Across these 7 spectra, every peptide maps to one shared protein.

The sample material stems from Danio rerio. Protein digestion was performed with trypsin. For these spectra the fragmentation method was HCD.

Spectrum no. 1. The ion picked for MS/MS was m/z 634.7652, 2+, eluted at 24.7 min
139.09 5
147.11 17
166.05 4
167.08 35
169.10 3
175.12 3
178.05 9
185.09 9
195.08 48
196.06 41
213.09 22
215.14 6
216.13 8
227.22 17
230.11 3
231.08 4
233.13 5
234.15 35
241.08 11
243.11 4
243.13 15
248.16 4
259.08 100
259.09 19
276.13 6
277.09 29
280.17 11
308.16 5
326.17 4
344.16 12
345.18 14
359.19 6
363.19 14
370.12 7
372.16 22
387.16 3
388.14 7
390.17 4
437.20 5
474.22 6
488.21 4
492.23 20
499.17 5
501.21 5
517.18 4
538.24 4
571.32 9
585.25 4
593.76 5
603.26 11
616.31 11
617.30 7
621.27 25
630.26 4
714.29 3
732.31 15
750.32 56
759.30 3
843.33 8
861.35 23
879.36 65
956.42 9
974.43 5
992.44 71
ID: EM[Oxidation]LEEEEESK (99%)
Fragment matches: 147.11 -> y1, 234.15 -> y2, 363.19 -> y3, 492.23 -> y4, 621.27 -> y5, 750.32 -> y6, 879.36 -> y7, 992.44 -> y8, 277.09 -> b2, 390.17 -> b3, 216.13 -> y2-H2O, 345.18 -> y3-H2O, 474.22 -> y4-H2O, 603.26 -> y5-H2O, 732.31 -> y6-H2O, 861.35 -> y7-H2O, 974.43 -> y8-H2O, 488.21 -> y8-NH3 2+, 213.09 -> b2-CH4SO, 259.08 -> b2-H2O, 326.17 -> b3-CH4SO, 372.16 -> b3-H2O, 215.14 -> internal LE-CO, 241.08 -> internal EE-H2O, 243.13 -> internal LE, 259.09 -> internal EE, 370.12 -> internal EEE-H2O, 388.14 -> internal EEE, 517.18 -> internal EEEE

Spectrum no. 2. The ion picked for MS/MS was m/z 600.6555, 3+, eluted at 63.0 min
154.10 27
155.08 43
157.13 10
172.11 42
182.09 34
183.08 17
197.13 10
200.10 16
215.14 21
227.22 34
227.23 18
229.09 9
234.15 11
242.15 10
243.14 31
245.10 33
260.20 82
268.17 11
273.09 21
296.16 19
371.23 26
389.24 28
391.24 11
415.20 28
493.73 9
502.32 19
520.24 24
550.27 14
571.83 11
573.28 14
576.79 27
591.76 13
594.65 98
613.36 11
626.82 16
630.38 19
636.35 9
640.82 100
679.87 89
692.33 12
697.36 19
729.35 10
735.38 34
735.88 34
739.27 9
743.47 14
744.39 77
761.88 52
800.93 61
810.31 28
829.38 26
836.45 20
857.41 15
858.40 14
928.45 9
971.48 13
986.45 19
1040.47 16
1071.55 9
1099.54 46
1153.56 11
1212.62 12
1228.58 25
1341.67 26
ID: QALESERNELQIELK (99%)
Fragment matches: 260.20 -> y2, 389.24 -> y3, 502.32 -> y4, 630.38 -> y5, 743.47 -> y6, 571.83 -> y9 2+, 636.35 -> y10 2+, 679.87 -> y11 2+, 744.39 -> y12 2+, 800.93 -> y13 2+, 836.45 -> y14 2+, 200.10 -> b2, 928.45 -> b8, 371.23 -> y3-H2O, 613.36 -> y5-NH3, 735.38 -> y12-H2O 2+, 735.88 -> y12-NH3 2+, 182.09 -> b2-H2O, 183.08 -> b2-NH3, 296.16 -> b3-NH3, 1040.47 -> b9-NH3, 520.24 -> b9-H2O 2+, 576.79 -> b10-H2O 2+, 640.82 -> b11-H2O 2+, 697.36 -> b12-H2O 2+, 761.88 -> b13-H2O 2+, 172.11 -> a2, 594.65 -> precursor-H2O 3+, 215.14 -> internal LE-CO, 242.15 -> internal LQ, 243.14 -> internal LE

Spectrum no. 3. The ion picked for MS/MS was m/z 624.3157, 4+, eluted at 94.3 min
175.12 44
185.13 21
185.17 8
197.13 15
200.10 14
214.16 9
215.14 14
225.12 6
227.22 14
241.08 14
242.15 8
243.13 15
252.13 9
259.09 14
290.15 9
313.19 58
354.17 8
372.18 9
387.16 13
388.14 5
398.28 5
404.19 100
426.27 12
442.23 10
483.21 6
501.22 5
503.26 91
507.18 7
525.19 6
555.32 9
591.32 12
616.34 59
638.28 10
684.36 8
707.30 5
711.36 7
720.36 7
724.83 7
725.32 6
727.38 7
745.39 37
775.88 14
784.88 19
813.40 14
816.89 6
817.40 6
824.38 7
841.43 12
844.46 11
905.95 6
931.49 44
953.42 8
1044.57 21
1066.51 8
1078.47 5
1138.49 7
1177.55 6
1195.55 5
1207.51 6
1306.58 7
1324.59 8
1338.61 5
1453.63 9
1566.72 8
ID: IAQLEEELEEEHLSVELVNDR (99%)
Fragment matches: 175.12 -> y1, 290.15 -> y2, 404.19 -> y3, 503.26 -> y4, 252.13 -> y4 2+, 616.34 -> y5, 745.39 -> y6, 844.46 -> y7, 931.49 -> y8, 1044.57 -> y9, 591.32 -> y10 2+, 720.36 -> y12 2+, 784.88 -> y13 2+, 841.43 -> y14 2+, 905.95 -> y15 2+, 185.13 -> b2, 313.19 -> b3, 426.27 -> b4, 555.32 -> b5, 684.36 -> b6, 813.40 -> b7, 387.16 -> y3-NH3, 727.38 -> y6-H2O, 711.36 -> y12-H2O 2+, 775.88 -> y13-H2O 2+, 816.89 -> b14-H2O 2+, 398.28 -> a4, 200.10 -> internal AQ, 214.16 -> internal QL-CO, 215.14 -> internal LE-CO, 225.12 -> internal LE-H2O, 241.08 -> internal EE-H2O, 242.15 -> internal QL, 243.13 -> internal LE, 259.09 -> internal EE, 354.17 -> internal LEE-H2O, 372.18 -> internal LEE, 388.14 -> internal EEE, 442.23 -> internal AQLE, 501.22 -> internal LEEE, 525.19 -> internal EEEH, 817.40 -> b14-H2O 2+ M+1

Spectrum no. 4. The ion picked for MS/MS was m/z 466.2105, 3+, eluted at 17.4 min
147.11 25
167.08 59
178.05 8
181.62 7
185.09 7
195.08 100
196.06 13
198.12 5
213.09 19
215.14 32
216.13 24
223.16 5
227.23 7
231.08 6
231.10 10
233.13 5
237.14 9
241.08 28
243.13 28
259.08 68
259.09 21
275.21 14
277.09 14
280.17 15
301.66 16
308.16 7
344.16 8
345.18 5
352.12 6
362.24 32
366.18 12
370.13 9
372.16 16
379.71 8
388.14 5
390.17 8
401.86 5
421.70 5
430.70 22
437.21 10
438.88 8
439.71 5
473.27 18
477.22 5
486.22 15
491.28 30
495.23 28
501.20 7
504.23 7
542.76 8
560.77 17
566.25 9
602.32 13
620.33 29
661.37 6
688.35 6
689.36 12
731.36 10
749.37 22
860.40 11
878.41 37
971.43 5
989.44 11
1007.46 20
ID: EM[Oxidation]LEEEEESKK (99%)
Fragment matches: 147.11 -> y1, 275.21 -> y2, 362.24 -> y3, 181.62 -> y3 2+, 491.28 -> y4, 620.33 -> y5, 749.37 -> y6, 878.41 -> y7, 439.71 -> y7 2+, 1007.46 -> y8, 504.23 -> y8 2+, 560.77 -> y9 2+, 277.09 -> b2, 390.17 -> b3, 473.27 -> y4-H2O, 237.14 -> y4-H2O 2+, 602.32 -> y5-H2O, 301.66 -> y5-H2O 2+, 731.36 -> y6-H2O, 366.18 -> y6-H2O 2+, 860.40 -> y7-H2O, 430.70 -> y7-H2O 2+, 989.44 -> y8-H2O, 495.23 -> y8-H2O 2+, 213.09 -> b2-CH4SO, 259.08 -> b2-H2O, 372.16 -> b3-H2O, 501.20 -> b4-H2O, 198.12 -> internal SK-H2O, 215.14 -> internal LE-CO, 216.13 -> internal SK, 231.10 -> internal EE-CO, 241.08 -> internal EE-H2O, 243.13 -> internal LE, 259.09 -> internal EE, 345.18 -> internal ESK, 370.13 -> internal EEE-H2O, 388.14 -> internal EEE

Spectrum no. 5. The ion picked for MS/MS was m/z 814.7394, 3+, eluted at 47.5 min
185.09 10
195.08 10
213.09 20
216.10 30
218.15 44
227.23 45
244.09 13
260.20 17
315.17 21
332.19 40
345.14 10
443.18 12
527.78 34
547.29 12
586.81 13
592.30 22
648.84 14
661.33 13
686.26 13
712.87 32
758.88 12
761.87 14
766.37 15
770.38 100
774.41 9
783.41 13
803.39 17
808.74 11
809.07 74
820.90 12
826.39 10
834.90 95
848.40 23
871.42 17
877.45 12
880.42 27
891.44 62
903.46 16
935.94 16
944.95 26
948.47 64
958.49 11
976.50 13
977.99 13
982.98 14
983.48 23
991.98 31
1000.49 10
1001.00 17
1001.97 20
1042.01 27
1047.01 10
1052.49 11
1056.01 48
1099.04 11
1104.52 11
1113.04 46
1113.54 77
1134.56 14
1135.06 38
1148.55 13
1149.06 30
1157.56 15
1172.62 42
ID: RQIQQERDELQDEINSQNAK (99%)
Fragment matches: 218.15 -> y2, 332.19 -> y3, 547.29 -> y5, 661.33 -> y6, 774.41 -> y7, 903.46 -> y8, 783.41 -> b6, 527.78 -> b8 2+, 592.30 -> b9 2+, 648.84 -> b10 2+, 712.87 -> b11 2+, 770.38 -> b12 2+, 834.90 -> b13 2+, 891.44 -> b14 2+, 948.47 -> b15 2+, 991.98 -> b16 2+, 1056.01 -> b17 2+, 1113.04 -> b18 2+, 1148.55 -> b19 2+, 315.17 -> y3-NH3, 1134.56 -> y19-H2O 2+, 761.87 -> b12-NH3 2+, 826.39 -> b13-NH3 2+, 982.98 -> b16-H2O 2+, 983.48 -> b16-NH3 2+, 1047.01 -> b17-H2O 2+, 1104.52 -> b18-NH3 2+, 808.74 -> precursor-H2O 3+, 809.07 -> precursor-NH3 3+, 216.10 -> internal SQ, 244.09 -> internal QD, 1113.54 -> b18 2+ M+1, 1149.06 -> b19 2+ M+1

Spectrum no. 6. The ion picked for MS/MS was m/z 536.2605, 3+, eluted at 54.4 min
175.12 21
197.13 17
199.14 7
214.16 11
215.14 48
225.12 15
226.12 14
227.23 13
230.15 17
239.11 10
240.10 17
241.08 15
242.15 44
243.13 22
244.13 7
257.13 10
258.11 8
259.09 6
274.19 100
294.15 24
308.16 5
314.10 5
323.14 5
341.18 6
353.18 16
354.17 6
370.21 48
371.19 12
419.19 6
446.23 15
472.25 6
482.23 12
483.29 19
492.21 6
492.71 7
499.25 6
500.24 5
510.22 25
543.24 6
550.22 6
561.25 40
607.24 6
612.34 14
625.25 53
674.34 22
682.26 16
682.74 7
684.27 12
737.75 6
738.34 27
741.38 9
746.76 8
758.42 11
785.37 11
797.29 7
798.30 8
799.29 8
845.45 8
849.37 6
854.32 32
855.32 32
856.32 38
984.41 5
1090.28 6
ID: IQQLEEQLDSEM[Oxidation]K (99%)
Fragment matches: 294.15 -> y2, 510.22 -> y4, 625.25 -> y5, 738.34 -> y6, 242.15 -> b2, 370.21 -> b3, 483.29 -> b4, 612.34 -> b5, 741.38 -> b6, 230.15 -> y2-CH4SO, 446.23 -> y4-CH4SO, 492.21 -> y4-H2O, 561.25 -> y5-CH4SO, 607.24 -> y5-H2O, 674.34 -> y6-CH4SO, 849.37 -> y7-NH3, 225.12 -> b2-NH3, 353.18 -> b3-NH3, 214.16 -> a2, 499.25 -> internal QQLE, 500.24 -> internal QLEE

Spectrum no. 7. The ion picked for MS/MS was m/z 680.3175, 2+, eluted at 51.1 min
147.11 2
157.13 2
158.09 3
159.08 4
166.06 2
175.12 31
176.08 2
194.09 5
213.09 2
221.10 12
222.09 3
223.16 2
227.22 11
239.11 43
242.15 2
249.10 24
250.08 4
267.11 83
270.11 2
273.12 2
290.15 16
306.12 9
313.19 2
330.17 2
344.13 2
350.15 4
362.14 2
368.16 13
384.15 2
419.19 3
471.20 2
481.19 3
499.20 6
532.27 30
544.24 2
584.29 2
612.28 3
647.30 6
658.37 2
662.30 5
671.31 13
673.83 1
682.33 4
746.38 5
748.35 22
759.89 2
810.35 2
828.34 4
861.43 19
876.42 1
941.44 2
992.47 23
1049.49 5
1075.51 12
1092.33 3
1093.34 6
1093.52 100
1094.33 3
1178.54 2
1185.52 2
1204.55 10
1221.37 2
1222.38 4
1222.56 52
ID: HETMITDLEDR (99%)
Fragment matches: 175.12 -> y1, 290.15 -> y2, 419.19 -> y3, 532.27 -> y4, 647.30 -> y5, 748.35 -> y6, 861.43 -> y7, 992.47 -> y8, 1093.52 -> y9, 1222.56 -> y10, 267.11 -> b2, 368.16 -> b3, 499.20 -> b4, 612.28 -> b5, 941.44 -> b8, 1185.52 -> b10, 158.09 -> y1-NH3, 273.12 -> y2-NH3, 1075.51 -> y9-H2O, 1204.55 -> y10-H2O, 249.10 -> b2-H2O, 350.15 -> b3-H2O, 481.19 -> b4-H2O, 810.35 -> b7-H2O, 239.11 -> a2, 471.20 -> a4, 584.29 -> a5, 671.31 -> precursor-H2O 2+, 330.17 -> internal ITD, 344.13 -> internal ETM-H2O, 362.14 -> internal ETM

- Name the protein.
  Myosin-9a isoform X1 (myh9a, A0A8M2BD16).